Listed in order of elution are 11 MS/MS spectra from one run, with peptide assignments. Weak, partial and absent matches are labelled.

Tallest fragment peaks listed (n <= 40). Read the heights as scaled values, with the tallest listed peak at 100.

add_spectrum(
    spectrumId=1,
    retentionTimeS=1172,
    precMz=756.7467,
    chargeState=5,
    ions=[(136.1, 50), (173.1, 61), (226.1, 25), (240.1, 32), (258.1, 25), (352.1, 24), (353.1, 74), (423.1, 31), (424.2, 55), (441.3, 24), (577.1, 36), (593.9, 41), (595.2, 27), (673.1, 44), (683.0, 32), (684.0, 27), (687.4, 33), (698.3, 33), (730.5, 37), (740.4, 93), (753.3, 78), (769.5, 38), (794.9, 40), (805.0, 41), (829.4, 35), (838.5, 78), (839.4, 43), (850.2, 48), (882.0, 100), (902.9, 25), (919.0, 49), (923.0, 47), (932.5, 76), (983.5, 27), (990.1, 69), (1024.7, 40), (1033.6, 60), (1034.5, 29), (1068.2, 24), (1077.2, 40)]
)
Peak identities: immonium Y 136.1 | y(2)-H2O+ 226.1 | b(3)-H2O+ 352.1 | b(4)+ 441.3 | y(11)++ 673.1 | precursor-H2O^5 753.3 | y(15)++ 882.0 | b(9)+ 983.5 | y(17)++ 990.1 | y(18)++ 1033.6 | y(19)-H2O++ 1068.2 | y(19)++ 1077.2
Top hit: QQLAPGYPKAPGSSEDSSDTSSEDEEDAKRPQM(+15.99)PK picked at isotope +1
Est. probability: 90%

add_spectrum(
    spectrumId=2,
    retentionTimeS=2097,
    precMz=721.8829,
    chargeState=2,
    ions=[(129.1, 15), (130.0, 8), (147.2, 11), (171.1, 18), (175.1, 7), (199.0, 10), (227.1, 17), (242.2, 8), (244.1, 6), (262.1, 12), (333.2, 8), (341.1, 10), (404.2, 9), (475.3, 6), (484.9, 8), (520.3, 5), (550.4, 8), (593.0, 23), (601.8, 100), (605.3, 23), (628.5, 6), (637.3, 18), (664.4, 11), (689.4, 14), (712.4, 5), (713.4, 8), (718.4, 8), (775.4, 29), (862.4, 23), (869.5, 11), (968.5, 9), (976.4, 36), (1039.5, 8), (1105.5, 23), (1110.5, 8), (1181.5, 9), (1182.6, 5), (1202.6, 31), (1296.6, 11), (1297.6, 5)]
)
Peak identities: y(1)-H2O+ 129.1 | y(1)+ 147.2 | y(2)-NH3+ 227.1 | y(2)+ 244.1 | y(3)+ 341.1 | y(5)+ 484.9 | b(11)-NH3+ 1181.5 | b(11)-NH3+ iso1 1182.6 | y(12)-NH3+ 1296.6 | y(12)-NH3+ iso1 1297.6
Top hit: QAMKDRNLGSPPK picked at isotope +1
Est. probability: 90%

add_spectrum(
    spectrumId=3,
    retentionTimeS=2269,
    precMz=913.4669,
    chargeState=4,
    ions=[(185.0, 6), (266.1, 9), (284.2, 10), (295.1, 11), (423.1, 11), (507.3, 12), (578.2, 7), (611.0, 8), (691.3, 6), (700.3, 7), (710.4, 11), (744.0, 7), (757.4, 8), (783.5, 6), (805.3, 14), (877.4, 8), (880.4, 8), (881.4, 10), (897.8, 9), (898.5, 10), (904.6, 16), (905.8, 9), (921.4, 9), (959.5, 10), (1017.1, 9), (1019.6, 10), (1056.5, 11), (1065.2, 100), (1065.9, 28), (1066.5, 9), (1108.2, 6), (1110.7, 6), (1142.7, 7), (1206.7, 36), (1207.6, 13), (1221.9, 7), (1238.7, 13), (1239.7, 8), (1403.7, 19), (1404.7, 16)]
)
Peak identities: y(21)+++ 710.4 | y(26)+++ 881.4 | b(10)-NH3+ or y(27)-H2O+++ 904.6 | b(10)+ 921.4 | y(19)++ 959.5 | y(21)-NH3++ or y(21)-H2O++ 1056.5 | y(21)++ 1065.2 | b(23)++ 1110.7 | y(24)++ 1206.7 | b(13)+ 1238.7 | b(13)+ iso1 1239.7
Top hit: LNGIAKGPGLSTEPSVPDAQVSTRPSQSAGNADVNSK picked at isotope +1
Est. probability: 40%
Could also be: LNGIAKGPGLSTEPSVPDAQVSTRPSQSAGN(+0.98)ADVNSK (10%)
Either deamidation, or the instrument picked a heavier isotope.

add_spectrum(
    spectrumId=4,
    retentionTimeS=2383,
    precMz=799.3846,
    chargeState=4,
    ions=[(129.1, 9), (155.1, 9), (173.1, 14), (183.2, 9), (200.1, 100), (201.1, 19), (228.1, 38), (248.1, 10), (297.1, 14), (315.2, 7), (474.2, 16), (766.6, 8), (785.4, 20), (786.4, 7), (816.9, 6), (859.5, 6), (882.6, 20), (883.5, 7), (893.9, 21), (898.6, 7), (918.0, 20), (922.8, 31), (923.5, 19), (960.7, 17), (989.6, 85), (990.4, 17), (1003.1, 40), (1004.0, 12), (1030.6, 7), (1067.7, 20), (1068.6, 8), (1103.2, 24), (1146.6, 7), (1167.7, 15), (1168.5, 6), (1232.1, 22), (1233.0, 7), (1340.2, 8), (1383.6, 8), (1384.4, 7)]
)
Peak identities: y(1)-H2O+ 129.1 | a(2)+ 200.1 | b(2)+ 228.1 | y(2)+ 248.1 | b(3)-H2O+ 297.1 | b(3)+ 315.2 | y(4)+ 474.2 | y(14)++ 785.4 | y(16)++ 882.6 | y(25)+++ 893.9 | y(17)++ 918.0 | y(26)+++ 922.8 | y(27)+++ 960.7 | y(19)++ 1003.1 | y(20)++ 1067.7 | y(21)++ 1103.2 | y(10)+ 1146.6 | y(22)++ 1167.7 | y(23)++ 1232.1 | y(25)++ 1340.2 | y(26)++ 1383.6
Top hit: NISLSSEEEAEGLAGHPRVAPQQCSEPETK picked at isotope +1
Est. probability: 99%

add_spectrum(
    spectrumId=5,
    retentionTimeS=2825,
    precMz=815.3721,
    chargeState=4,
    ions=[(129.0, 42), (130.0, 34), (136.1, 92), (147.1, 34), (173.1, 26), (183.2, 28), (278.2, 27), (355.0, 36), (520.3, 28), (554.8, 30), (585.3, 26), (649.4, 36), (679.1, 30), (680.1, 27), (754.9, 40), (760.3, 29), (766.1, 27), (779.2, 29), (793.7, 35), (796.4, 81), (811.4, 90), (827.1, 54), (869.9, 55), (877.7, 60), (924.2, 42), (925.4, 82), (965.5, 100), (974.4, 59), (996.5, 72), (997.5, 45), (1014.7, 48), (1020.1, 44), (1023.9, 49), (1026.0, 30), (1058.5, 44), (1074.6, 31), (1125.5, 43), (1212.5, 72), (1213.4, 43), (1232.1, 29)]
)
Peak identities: y(1)-H2O+ 129.0 | immonium Y 136.1 | y(1)+ 147.1 | y(2)+ 278.2 | y(4)+ 520.3 | y(5)+ 649.4 | y(6)-NH3+ 779.2 | y(6)+ 796.4 | b(18)++ or y(17)++ 924.2 | y(7)+ 925.4 | b(19)-H2O++ 965.5 | b(19)++ 974.4 | y(8)+ 996.5 | y(8)+ iso1 997.5 | b(20)++ 1023.9 | y(9)+ 1125.5 | y(10)+ 1212.5 | y(10)+ iso1 1213.4 | b(24)++ 1232.1
Top hit: ASTPYN(+0.98)HHGSRDSGPPPSTVSEAEFEEIMK
Est. probability: 50%
Could also be: ASTPYNHHGSR(+0.98)DSGPPPSTVSEAEFEEIMK (15%)
Localization is not certain.

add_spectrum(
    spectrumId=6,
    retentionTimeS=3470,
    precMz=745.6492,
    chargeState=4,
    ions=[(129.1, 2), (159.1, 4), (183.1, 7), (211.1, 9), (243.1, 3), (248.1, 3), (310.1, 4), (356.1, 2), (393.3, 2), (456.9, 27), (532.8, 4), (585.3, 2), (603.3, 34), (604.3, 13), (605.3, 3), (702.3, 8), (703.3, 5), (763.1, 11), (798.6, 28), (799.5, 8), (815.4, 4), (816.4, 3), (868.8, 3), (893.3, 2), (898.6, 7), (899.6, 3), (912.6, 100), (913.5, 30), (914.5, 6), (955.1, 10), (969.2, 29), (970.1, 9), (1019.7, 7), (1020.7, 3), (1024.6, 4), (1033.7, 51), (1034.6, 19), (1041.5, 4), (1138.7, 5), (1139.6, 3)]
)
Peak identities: y(1)-H2O+ 129.1 | b(2)-H2O+ 183.1 | y(2)+ 248.1 | y(8)++ 456.9 | b(6)+ 585.3 | y(5)+ 603.3 | y(5)+ iso1 604.3 | y(6)+ 702.3 | b(14)++ 763.1 | b(15)++ 798.6 | y(7)+ 815.4 | y(7)+ iso1 816.4 | b(17)++ or y(8)+ 912.6 | b(18)++ 969.2 | b(19)++ 1033.7 | y(9)+ 1041.5 | b(21)++ 1138.7
Top hit: LSTSPVRLAARQEDAPMIEPLVPEETK picked at isotope +2
Est. probability: 90%

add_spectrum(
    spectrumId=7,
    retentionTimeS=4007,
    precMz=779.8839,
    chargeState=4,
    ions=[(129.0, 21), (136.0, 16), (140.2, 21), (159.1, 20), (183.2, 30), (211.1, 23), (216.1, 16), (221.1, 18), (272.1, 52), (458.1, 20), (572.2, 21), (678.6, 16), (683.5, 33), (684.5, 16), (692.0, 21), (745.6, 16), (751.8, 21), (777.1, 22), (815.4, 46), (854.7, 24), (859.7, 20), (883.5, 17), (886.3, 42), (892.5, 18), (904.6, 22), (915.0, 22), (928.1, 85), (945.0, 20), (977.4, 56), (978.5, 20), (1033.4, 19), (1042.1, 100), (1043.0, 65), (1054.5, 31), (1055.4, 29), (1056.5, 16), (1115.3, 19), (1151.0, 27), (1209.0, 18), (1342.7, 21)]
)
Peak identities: y(2)+ 272.1 | y(4)+ 458.1 | y(5)+ 572.2 | b(13)++ 745.6 | y(7)+ 815.4 | b(15)++ 854.7 | y(8)+ 886.3 | b(16)++ 928.1 | b(17)++ 977.4 | y(9)+ 1033.4 | b(18)++ 1042.1 | b(19)++ 1115.3 | b(20)++ 1151.0 | b(21)++ 1209.0
Top hit: FVRMAGDETQPTRFAFVEFADQNSVPR picked at isotope +1
Est. probability: 99%

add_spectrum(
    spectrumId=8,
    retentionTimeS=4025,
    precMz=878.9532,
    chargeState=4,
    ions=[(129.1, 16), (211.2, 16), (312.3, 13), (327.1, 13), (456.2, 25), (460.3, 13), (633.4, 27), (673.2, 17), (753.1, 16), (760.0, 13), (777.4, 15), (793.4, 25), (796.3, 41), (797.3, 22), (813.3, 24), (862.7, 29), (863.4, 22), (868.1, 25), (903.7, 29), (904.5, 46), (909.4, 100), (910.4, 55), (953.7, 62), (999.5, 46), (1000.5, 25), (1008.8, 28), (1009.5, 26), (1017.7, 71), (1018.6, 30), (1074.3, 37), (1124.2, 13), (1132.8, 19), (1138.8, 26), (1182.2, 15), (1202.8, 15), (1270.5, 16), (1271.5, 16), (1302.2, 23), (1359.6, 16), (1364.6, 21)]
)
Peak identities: y(1)-H2O+ 129.1 | y(3)-H2O+ 327.1 | y(4)+ 460.3 | b(5)+ 633.4 | y(7)+ 777.4 | b(6)+ 796.3 | b(6)+ iso1 797.3 | y(22)+++ 868.1 | b(15)++ or y(15)++ 903.7 | b(7)+ 909.4 | b(7)+ iso1 910.4 | y(16)++ 953.7 | y(17)++ 1017.7 | y(18)++ 1074.3 | y(19)++ 1138.8 | y(20)++ 1202.8 | b(11)+ 1364.6
Top hit: KFVEEYIPTQEIQVTSIHWNYKTTDDVVK picked at isotope +2
Est. probability: 90%

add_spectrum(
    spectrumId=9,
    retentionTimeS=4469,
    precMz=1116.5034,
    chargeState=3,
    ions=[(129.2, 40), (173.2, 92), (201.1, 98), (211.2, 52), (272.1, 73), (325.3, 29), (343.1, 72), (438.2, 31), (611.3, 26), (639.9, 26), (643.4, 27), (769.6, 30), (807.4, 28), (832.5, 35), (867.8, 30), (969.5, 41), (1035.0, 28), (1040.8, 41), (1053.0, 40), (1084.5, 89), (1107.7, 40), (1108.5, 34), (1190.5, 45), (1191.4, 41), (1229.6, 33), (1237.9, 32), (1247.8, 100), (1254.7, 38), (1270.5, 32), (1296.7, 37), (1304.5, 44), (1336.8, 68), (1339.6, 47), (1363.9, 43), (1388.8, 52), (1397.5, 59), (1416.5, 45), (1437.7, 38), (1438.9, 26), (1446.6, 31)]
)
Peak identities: nothing assigned
Top hit: no confident match

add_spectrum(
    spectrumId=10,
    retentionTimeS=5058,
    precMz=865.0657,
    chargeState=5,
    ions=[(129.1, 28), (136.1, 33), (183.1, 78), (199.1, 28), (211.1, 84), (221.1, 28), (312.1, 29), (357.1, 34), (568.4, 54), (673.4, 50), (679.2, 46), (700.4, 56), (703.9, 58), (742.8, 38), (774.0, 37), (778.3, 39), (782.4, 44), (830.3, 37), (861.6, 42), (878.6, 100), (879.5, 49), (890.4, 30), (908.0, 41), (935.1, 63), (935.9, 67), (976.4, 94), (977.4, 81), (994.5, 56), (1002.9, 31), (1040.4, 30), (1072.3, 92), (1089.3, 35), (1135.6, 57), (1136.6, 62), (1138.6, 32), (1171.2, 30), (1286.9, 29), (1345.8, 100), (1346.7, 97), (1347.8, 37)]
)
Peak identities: y(1)-H2O+ 129.1 | y(11)++ 568.4 | y(13)++ 673.4 | b(6)+ 679.2 | b(7)+ 778.3 | y(7)+ 782.4 | precursor-H2O^5 861.6 | b(8)-NH3+ 890.4 | y(17)++ 908.0 | b(9)-H2O+ 976.4 | b(9)+ 994.5 | b(19)++ 1040.4 | y(11)+ 1135.6 | y(32)+++ 1138.6 | y(13)+ 1345.8 | y(13)+ iso1 1346.7
Top hit: NAQHVEVESIPLPDM(+15.99)PHAPSNILIQDIPLPGAQPPSILKK picked at isotope +1
Est. probability: 40%
Could also be: NAQHVEVESIPLPDM(+15.99)PHAPSN(+0.98)ILIQDIPLPGAQPPSILKK (30%)
Either deamidation, or the instrument picked a heavier isotope.

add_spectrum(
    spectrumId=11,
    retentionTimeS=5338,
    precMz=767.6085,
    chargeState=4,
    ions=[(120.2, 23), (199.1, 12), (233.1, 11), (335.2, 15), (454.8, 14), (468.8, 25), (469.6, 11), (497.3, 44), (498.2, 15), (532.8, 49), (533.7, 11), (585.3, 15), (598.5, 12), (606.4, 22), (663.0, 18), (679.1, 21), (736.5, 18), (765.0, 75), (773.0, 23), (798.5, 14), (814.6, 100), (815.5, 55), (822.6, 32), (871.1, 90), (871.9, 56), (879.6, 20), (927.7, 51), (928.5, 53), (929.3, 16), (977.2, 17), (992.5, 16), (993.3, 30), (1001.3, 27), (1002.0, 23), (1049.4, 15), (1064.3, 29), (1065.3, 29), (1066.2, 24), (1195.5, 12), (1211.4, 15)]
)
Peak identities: immonium F 120.2 | y(3)+ 335.2 | y(5)+ 585.3 | y(12)++ 679.1 | b(6)+ or y(13)++ 736.5 | y(14)++ 765.0 | b(15)++ 798.5 | y(15)++ 814.6 | y(16)++ 871.1 | y(17)++ 927.7 | y(18)++ 1001.3 | b(10)-NH3+ 1049.4 | b(11)-H2O+ 1195.5
Top hit: QM(+15.99)EVCEVCGAFLIVGDAQSRVDDHLMGK picked at isotope +1
Est. probability: 90%

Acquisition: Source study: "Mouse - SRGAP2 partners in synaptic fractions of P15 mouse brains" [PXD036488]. Material from Mus musculus was analysed. The study identifies proteins that form complexes with SRGAP2 in developing synapses. Sample conditions: strain: Swiss; material: brain synaptic membrane fraction; time: postnatal day 15; extract: co-immunoprecipitation, on-bead tryptic digest. Digestion was done with trypsin. The peptide ions were fragmented by HCD; the mass spectrometer was Orbitrap Fusion. Expect fragment mass errors of up to 0.5 m/z.